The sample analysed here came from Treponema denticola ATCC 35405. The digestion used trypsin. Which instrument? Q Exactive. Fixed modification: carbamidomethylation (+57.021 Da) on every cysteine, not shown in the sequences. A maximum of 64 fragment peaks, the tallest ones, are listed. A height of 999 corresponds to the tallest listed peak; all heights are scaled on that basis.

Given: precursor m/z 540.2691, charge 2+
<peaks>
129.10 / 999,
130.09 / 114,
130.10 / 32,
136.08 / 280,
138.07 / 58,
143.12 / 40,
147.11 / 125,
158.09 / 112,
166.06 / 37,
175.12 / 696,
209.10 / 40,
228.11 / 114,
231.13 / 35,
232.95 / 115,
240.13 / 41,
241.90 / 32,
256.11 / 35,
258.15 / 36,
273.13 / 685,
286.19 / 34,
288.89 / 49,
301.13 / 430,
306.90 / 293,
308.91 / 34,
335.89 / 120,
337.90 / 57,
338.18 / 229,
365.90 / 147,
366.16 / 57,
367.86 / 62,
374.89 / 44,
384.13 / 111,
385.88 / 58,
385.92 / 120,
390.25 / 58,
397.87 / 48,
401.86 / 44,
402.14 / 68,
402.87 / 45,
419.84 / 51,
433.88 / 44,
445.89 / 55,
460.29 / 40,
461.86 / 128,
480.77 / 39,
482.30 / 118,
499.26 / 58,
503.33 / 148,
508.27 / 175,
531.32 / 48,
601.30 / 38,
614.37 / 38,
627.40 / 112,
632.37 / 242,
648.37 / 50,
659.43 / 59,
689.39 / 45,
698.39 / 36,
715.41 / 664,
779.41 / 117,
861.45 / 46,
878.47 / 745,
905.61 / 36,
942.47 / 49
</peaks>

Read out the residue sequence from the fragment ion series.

A precursor at m/z 540.2691 with charge 2+ means a neutral mass of 1078.524 Da.

y fragments, read from the C-terminus, starting with one water and one proton (19.018):
y1 175.12: +156.10 = R
y3 390.25: +215.13 = possibly K + S (order not shown)
y4 503.33: +113.08 = L/I
y5 632.37: +129.04 = E
y6 779.41: +147.04 = M(+15.99)
y7 942.47: +163.06 = Y
Taking the last y ion from MH+ leaves 137.06 = H

The steps fix HYM(ox)EL(215.13 Da)R, where a mass stands for residues that they leave open. Leu and Ile weigh the same, so both are written L.

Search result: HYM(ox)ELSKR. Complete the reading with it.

SK accounts for the 215.13 gap (calc. 215.127).
Calculated mass 1078.523 Da; observed 1078.524 Da.

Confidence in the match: 99%
Peak assignments: 136.08 is imm(Y) | 158.09 is y(1)-NH3 | 175.12 is y(1) | 273.13 is a(2) | 286.19 is y(2)-NH3 | 301.13 is b(2) | 390.25 is y(3) | 503.33 is y(4) | 508.27 is parent-CH4SO 2+ | 614.37 is y(5)-H2O | 632.37 is y(5) | 715.41 is y(6)-CH4SO | 779.41 is y(6) | 878.47 is y(7)-CH4SO | 942.47 is y(7)